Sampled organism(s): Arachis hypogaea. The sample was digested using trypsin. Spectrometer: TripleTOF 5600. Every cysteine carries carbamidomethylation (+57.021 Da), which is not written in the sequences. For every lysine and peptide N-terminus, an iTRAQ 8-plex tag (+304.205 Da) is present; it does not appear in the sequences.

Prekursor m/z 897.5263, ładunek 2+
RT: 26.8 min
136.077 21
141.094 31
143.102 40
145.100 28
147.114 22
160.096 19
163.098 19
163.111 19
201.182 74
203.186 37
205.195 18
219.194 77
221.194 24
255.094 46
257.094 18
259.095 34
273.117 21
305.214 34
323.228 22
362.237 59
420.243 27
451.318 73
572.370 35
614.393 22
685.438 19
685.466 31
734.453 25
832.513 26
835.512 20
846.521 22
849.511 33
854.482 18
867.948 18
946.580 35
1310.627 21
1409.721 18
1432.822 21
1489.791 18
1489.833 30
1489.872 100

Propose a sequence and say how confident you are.
GPIIFQGYYK (firm, 99%)

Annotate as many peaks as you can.
imm(Y) at 136.077 | whole tag at 305.214 | b1 at 362.237 | y1 at 451.318 | b3 at 572.370 | y2 at 614.393 | b4 at 685.466 | b5 at 832.513 | y9 at 1432.822

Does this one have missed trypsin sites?
Count: 0.

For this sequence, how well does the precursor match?
The computed m/z is 897.5241; the error is therefore +2.4 ppm.